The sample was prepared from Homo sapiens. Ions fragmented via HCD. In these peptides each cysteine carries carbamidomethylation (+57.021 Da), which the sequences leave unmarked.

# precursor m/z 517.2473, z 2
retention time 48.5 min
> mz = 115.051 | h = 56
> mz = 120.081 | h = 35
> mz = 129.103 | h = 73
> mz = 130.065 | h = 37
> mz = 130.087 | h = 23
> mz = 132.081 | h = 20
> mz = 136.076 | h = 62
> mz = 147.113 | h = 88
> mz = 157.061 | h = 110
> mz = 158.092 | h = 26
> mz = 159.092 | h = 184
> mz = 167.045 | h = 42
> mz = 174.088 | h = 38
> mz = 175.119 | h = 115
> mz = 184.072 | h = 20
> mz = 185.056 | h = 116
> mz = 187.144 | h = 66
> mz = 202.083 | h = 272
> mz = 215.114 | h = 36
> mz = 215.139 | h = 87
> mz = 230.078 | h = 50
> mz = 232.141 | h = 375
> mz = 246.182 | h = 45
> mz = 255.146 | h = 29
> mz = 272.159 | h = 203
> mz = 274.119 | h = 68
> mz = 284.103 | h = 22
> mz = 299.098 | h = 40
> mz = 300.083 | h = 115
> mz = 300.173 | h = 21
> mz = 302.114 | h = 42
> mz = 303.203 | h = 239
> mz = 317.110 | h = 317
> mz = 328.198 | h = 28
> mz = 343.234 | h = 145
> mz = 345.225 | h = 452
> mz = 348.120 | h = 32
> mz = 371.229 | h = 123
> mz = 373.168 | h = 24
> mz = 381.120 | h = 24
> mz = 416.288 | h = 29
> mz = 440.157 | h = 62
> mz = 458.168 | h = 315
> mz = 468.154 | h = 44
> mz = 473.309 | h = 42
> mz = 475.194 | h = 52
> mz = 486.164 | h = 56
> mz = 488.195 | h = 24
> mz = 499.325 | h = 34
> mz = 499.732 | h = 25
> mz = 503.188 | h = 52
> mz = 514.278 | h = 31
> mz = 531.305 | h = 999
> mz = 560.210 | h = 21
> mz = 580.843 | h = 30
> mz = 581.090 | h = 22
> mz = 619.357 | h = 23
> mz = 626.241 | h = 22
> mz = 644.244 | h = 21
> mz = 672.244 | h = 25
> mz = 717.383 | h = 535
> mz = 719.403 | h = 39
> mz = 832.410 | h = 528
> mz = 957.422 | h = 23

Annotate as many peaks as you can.
y1-NH3 at 158.092; W immonium at 159.092; a2 at 174.088; y1 at 175.119; b2-H2O at 184.072; b2-NH3 at 185.056; b2 at 202.083; y2-NH3 at 215.114; int(ND) at 230.078; y2 at 232.141; int(DW-CO) at 274.119; b3-H2O at 299.098; b3-NH3 at 300.083; int(WI) at 300.173; int(DW) at 302.114; b3 at 317.110; y3-NH3 at 328.198; y3 at 345.225; int(WW) at 373.168; a4 at 475.194; b4-NH3 at 486.164; int(DWW) at 488.195; b4 at 503.188; y4-NH3 at 514.278; y4 at 531.305; b5-NH3 at 672.244; y5 at 717.383; y6 at 832.410

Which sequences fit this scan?
SNDWWIGR (secure)

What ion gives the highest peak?
What appears at m/z 531.305 is y4, namely the last 4 residues (WIGR), charge 1+.

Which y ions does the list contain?
y1, y2, y3, y4, y5 and y6.

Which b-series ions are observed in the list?
b2, b3 and b4.

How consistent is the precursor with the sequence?
Theoretical m/z 517.2461; mass error +2.2 ppm.